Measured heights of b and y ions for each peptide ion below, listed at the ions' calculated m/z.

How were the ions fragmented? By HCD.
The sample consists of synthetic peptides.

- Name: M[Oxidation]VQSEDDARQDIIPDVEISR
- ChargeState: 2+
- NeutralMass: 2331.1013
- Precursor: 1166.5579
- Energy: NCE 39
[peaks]
175.1190 : 31% <y1>; 262.1510 : 9% <y2>; 375.2350 : 23% <y3>; 504.2776 : 7% <y4>; 603.3461 : 100% <y5>; 718.3730 : 6% <y6>; 720.8939 : 3% <y12^2>; 756.4125 : 83% <y13^2>; 813.9259 : 38% <y14^2>; 815.4258 : 57% <y7>;
871.4394 : 11% <y15^2>; 928.5098 : 19% <y8>; 935.9607 : 5% <y16^2>; 1041.5939 : 35% <y9>; 1093.0402 : 13% <y19^2>; 1156.6208 : 9% <y10>; 1284.6794 : 10% <y11>
//

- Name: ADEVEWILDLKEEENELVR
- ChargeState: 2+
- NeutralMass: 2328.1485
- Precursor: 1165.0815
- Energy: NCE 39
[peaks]
175.1190 : 38% <y1>; 187.0713 : 53% <b2>; 274.1874 : 6% <y2>; 316.1139 : 100% <b3>; 387.2714 : 21% <y3>; 415.1823 : 33% <b4>; 544.2249 : 32% <b5>; 630.3569 : 23% <y5>; 730.3043 : 19% <b6>; 743.8910 : 6% <y12^2>;
759.3995 : 24% <y6>; 843.3883 : 6% <b7>; 888.4421 : 34% <y7>; 1017.4847 : 41% <y8>; 1145.5797 : 39% <y9>; 1258.6637 : 73% <y10>; 1373.6907 : 52% <y11>; 1486.7748 : 58% <y12>; 1599.8589 : 27% <y13>
//

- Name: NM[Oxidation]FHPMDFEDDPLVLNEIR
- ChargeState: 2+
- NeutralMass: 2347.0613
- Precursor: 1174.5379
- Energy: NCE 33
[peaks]
175.1190 : 46% <y1>; 262.0856 : 18% <b2>; 288.2030 : 11% <y2>; 409.1540 : 11% <b3>; 546.2130 : 14% <b4>; 901.9351 : 12% <y15^2>; 953.5778 : 100% <y8>; 1068.6047 : 18% <y9>; 1459.7427 : 13% <y12>; 1802.8629 : 37% <y15>
//

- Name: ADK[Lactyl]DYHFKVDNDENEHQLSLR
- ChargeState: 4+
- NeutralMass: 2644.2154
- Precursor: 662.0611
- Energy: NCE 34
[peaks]
175.1190 : 42% <y1>; 187.0713 : 32% <b2>; 288.2030 : 9% <y2>; 375.2350 : 51% <y3>; 377.2219 : 34% <y6^2>; 387.1874 : 20% <b3>; 401.6719 : 8% <b6^2>; 441.7432 : 6% <y7^2>; 488.3191 : 70% <y4>; 498.7647 : 14% <y8^2>;
502.2144 : 11% <b4>; 539.2536 : 4% <b8^2>; 563.2860 : 17% <y9^2>; 566.2798 : 9% <y14^3>; 588.7878 : 3% <b9^2>; 615.3026 : 4% <y15^3>; 616.3777 : 100% <y5>; 620.7994 : 10% <y10^2>; 646.3013 : 4% <b10^2>; 660.9890 : 23% <y16^3>;
665.2777 : 3% <b5>; 677.2889 : 4% <b16^3>; 677.8209 : 28% <y11^2>; 703.3228 : 5% <b11^2>; 715.3434 : 25% <y17^3>; 735.3344 : 52% <y12^2>; 753.4366 : 51% <y6>; 753.6857 : 38% <y18^3>; 784.8686 : 43% <y13^2>; 802.3366 : 11% <b6>;
820.3911 : 39% <y19^3>; 848.9161 : 40% <y14^2>; 858.7333 : 29% <y20^3>; 882.4792 : 19% <y7>; 922.4503 : 29% <y15^2>; 946.9003 : 5% <b15^2>; 949.4050 : 7% <b7>; 990.9797 : 11% <y16^2>; 996.5221 : 24% <y8>; 1125.5647 : 11% <y9>;
1130.0249 : 6% <y18^2>; 1176.5684 : 4% <b9>; 1240.5917 : 8% <y10>; 1354.6345 : 9% <y11>; 1469.6615 : 9% <y12>; 1568.7300 : 4% <y13>
//

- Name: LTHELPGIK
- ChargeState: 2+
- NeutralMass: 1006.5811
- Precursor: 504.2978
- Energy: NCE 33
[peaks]
147.1128 : 34% <y1>; 215.1390 : 13% <b2>; 260.1969 : 10% <y2>; 297.6659 : 6% <b5^2>; 317.2183 : 5% <y3>; 352.1979 : 7% <b3>; 397.2320 : 100% <y7^2>; 414.2711 : 49% <y4>; 447.7558 : 28% <y8^2>; 481.2405 : 22% <b4>;
527.3552 : 21% <y5>; 594.3246 : 18% <b5>; 656.3978 : 39% <y6>; 748.3988 : 13% <b7>; 793.4567 : 21% <y7>; 894.5043 : 7% <y8>
//

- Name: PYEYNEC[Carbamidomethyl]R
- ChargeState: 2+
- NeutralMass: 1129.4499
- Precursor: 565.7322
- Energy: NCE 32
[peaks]
175.1190 : 11% <y1>; 261.1234 : 38% <b2>; 335.1496 : 20% <y2>; 390.1660 : 17% <b3>; 464.1922 : 6% <y3>; 553.2293 : 3% <b4>; 578.2351 : 18% <y4>; 741.2985 : 54% <y5>; 870.3411 : 100% <y6>; 1033.4044 : 82% <y7>
//

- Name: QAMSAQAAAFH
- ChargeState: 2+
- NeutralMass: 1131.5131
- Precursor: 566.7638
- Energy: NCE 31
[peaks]
156.0768 : 100% <y1>; 200.1030 : 43% <b2>; 303.1452 : 42% <y2>; 322.6612 : 4% <y6^2>; 331.1435 : 19% <b3>; 358.1797 : 5% <y7^2>; 374.1823 : 27% <y3>; 401.6957 : 3% <y8^2>; 418.1755 : 4% <b4>; 445.2194 : 28% <y4>;
467.2160 : 3% <y9^2>; 516.2565 : 45% <y5>; 644.3151 : 27% <y6>; 715.3522 : 33% <y7>; 802.3842 : 47% <y8>; 933.4247 : 39% <y9>; 1004.4619 : 9% <y10>
//

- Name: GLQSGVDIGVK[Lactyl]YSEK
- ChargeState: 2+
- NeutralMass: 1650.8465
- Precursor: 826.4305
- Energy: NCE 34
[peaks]
147.1128 : 38% <y1>; 171.1128 : 46% <b2>; 299.1714 : 32% <b3>; 363.1874 : 48% <y3>; 526.2507 : 74% <y4>; 726.3668 : 68% <y5>; 741.3777 : 30% <y13^2>; 825.4352 : 25% <y6>; 882.4567 : 100% <y7>; 995.5408 : 49% <y8>;
1110.5677 : 92% <y9>; 1209.6361 : 24% <y10>; 1266.6576 : 44% <y11>; 1353.6897 : 55% <y12>
//

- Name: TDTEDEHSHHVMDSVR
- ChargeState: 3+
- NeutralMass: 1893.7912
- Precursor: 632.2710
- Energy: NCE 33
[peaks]
175.1190 : 21% <y1>; 217.0819 : 63% <b2>; 274.1874 : 2% <y2>; 318.1296 : 9% <b3>; 361.2194 : 50% <y3>; 422.2107 : 37% <y7^2>; 447.1722 : 4% <b4>; 476.2463 : 16% <y4>; 490.7402 : 12% <y8^2>; 534.2562 : 16% <y9^2>;
595.2289 : 10% <b10^2>; 602.7856 : 33% <y10^2>; 607.2868 : 70% <y5>; 644.7631 : 3% <b11^2>; 667.3069 : 32% <y11^2>; 706.3552 : 66% <y6>; 724.8204 : 58% <y12^2>; 767.7968 : 4% <b13^2>; 789.3417 : 39% <y13^2>; 828.3006 : 2% <b7>;
839.8655 : 100% <y14^2>; 843.4141 : 53% <y7>; 897.3790 : 33% <y15^2>; 915.3326 : 4% <b8>; 980.4731 : 32% <y8>; 1052.3916 : 9% <b9>; 1067.5051 : 29% <y9>
//

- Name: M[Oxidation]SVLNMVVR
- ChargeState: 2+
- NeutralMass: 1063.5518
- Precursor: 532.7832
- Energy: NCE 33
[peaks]
175.1190 : 81% <y1>; 235.0747 : 31% <b2>; 274.1874 : 12% <y2>; 334.1431 : 29% <b3>; 373.2558 : 11% <y3>; 504.2963 : 24% <y4>; 618.3392 : 55% <y5>; 731.4233 : 100% <y6>; 830.4917 : 41% <y7>; 917.5237 : 28% <y8>
//

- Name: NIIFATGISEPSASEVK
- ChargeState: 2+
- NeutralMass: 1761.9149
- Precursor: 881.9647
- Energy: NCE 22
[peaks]
147.1128 : 6% <y1>; 228.1343 : 62% <b2>; 246.1812 : 7% <y2>; 341.2183 : 77% <b3>; 375.2238 : 4% <y3>; 462.2558 : 11% <y4>; 488.2867 : 29% <b4>; 533.2930 : 3% <y5>; 559.3239 : 32% <b5>; 602.8064 : 2% <y12^2>;
620.3250 : 2% <y6>; 638.3250 : 2% <y13^2>; 660.3715 : 32% <b6>; 711.8592 : 12% <y14^2>; 717.3777 : 90% <y7>; 768.4012 : 33% <y15^2>; 830.4771 : 44% <b8>; 846.4203 : 34% <y8>; 917.5091 : 12% <b9>; 933.4524 : 100% <y9>;
1046.5516 : 30% <b10>; 1103.5579 : 62% <y11>; 1204.6056 : 50% <y12>; 1275.6427 : 36% <y13>; 1301.6736 : 2% <b13>; 1422.7111 : 48% <y14>; 1517.7482 : 2% <b15>; 1535.7952 : 11% <y15>; 1616.8167 : 2% <b16>
//

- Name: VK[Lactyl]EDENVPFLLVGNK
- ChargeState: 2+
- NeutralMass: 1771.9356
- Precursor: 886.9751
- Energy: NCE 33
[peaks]
147.1128 : 8% <y1>; 261.1557 : 12% <y2>; 300.1918 : 66% <b2>; 318.1772 : 51% <y3>; 417.2456 : 43% <y4>; 429.2344 : 14% <b3>; 530.3297 : 24% <y5>; 544.2613 : 8% <b4>; 643.4138 : 14% <y6>; 673.3039 : 4% <b5>;
787.3469 : 13% <b6>; 790.4822 : 5% <y7>; 886.4153 : 10% <b7>; 887.5349 : 100% <y8>; 986.6033 : 8% <y9>; 1100.6462 : 7% <y10>; 1229.6888 : 3% <y11>; 1344.7158 : 4% <y12>; 1473.7584 : 4% <y13>
//

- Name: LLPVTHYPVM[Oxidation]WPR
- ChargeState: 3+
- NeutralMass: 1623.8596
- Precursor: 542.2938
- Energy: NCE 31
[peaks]
175.1190 : 4% <y1>; 227.1754 : 28% <b2>; 272.1717 : 9% <y2>; 303.1469 : 2% <y4^2>; 401.2074 : 36% <y6^2>; 458.2510 : 12% <y3>; 482.7391 : 9% <y7^2>; 551.2686 : 18% <y8^2>; 601.7924 : 36% <y9^2>; 605.2864 : 22% <y4>;
651.3266 : 16% <y10^2>; 699.8530 : 100% <y11^2>; 704.3549 : 8% <y5>; 756.3950 : 2% <y12^2>; 801.4076 : 89% <y6>; 964.4709 : 34% <y7>; 1101.5299 : 8% <y8>; 1202.5775 : 6% <y9>
//

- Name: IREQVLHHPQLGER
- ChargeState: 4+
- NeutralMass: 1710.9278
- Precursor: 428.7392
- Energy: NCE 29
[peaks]
175.1190 : 23% <y1>; 237.6372 : 2% <y4^2>; 264.1505 : 11% <b4^2>; 270.1924 : 6% <b2>; 350.1928 : 66% <y6^2>; 361.1830 : 46% <y3>; 362.8650 : 2% <y9^3>; 370.8771 : 2% <b9^3>; 399.2350 : 14% <b3>; 413.5633 : 3% <b10^3>;
418.7223 : 34% <y7^2>; 438.7561 : 9% <b7^2>; 474.2671 : 72% <y4>; 487.2518 : 35% <y8^2>; 507.2856 : 26% <b8^2>; 527.2936 : 67% <b4>; 533.6218 : 12% <y13^3>; 543.7938 : 19% <y9^2>; 555.8120 : 2% <b9^2>; 593.3280 : 8% <y10^2>;
602.3256 : 30% <y5>; 619.8412 : 11% <b10^2>; 626.3621 : 43% <b5>; 699.3784 : 100% <y6>; 739.4461 : 18% <b6>; 836.4373 : 20% <y7>; 876.5050 : 69% <b7>
//